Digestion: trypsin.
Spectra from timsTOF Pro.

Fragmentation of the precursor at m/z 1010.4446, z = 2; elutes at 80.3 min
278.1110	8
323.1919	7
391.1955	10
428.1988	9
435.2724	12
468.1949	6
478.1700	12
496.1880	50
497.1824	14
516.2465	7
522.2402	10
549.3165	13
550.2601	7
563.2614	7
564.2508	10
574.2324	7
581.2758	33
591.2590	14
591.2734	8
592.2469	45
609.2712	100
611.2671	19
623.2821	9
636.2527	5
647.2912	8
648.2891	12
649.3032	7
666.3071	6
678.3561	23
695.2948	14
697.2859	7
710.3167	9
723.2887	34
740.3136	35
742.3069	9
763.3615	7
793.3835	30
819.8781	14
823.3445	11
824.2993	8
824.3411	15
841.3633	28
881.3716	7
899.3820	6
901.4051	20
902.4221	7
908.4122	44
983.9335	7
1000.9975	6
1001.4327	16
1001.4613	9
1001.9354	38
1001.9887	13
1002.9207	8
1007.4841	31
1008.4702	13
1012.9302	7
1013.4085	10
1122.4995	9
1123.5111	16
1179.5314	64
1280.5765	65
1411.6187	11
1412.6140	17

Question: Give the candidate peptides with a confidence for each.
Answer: SMYNLMTGDVDDENLFR (0.99)

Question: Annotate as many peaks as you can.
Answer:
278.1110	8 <unassigned>
323.1919	7 <unassigned>
391.1955	10 <int(YNL)>
428.1988	9 <unassigned>
435.2724	12 <y3>
468.1949	6 <a4>
478.1700	12 <b4-18>
496.1880	50 <b4>
497.1824	14 <unassigned>
516.2465	7 <unassigned>
522.2402	10 <int(MYNL)>
549.3165	13 <y4>
550.2601	7 <unassigned>
563.2614	7 <unassigned>
564.2508	10 <unassigned>
574.2324	7 <unassigned>
581.2758	33 <a5>
591.2590	14 <b5-18>
591.2734	8 <unassigned>
592.2469	45 <b5-17>
609.2712	100 <b5>
611.2671	19 <unassigned>
623.2821	9 <unassigned>
636.2527	5 <unassigned>
647.2912	8 <unassigned>
648.2891	12 <unassigned>
649.3032	7 <unassigned>
666.3071	6 <unassigned>
678.3561	23 <y5>
695.2948	14 <unassigned>
697.2859	7 <unassigned>
710.3167	9 <unassigned>
723.2887	34 <b6-17>
740.3136	35 <b6>
742.3069	9 <unassigned>
763.3615	7 <unassigned>
793.3835	30 <y6>
819.8781	14 <y14^2>
823.3445	11 <b7-18>
824.2993	8 <unassigned>
824.3411	15 <b7-17>
841.3633	28 <b7>
881.3716	7 <unassigned>
899.3820	6 <unassigned>
901.4051	20 <y15^2>
902.4221	7 <unassigned>
908.4122	44 <y7>
983.9335	7 <unassigned>
1000.9975	6 <unassigned>
1001.4327	16 <precursor-18^2>
1001.4613	9 <unassigned>
1001.9354	38 <precursor-17^2>
1001.9887	13 <unassigned>
1002.9207	8 <unassigned>
1007.4841	31 <y8>
1008.4702	13 <unassigned>
1012.9302	7 <unassigned>
1013.4085	10 <b9>
1122.4995	9 <y9>
1123.5111	16 <unassigned>
1179.5314	64 <y10>
1280.5765	65 <y11>
1411.6187	11 <y12>
1412.6140	17 <y12 M+1>

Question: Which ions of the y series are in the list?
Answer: y3, y4, y5, y6, y7, y8, y9, y10, y11, y12, y14 and y15.

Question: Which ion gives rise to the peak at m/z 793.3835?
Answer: m/z 793.3835 is identified as y6, representing the last 6 residues (DENLFR), charge 1+.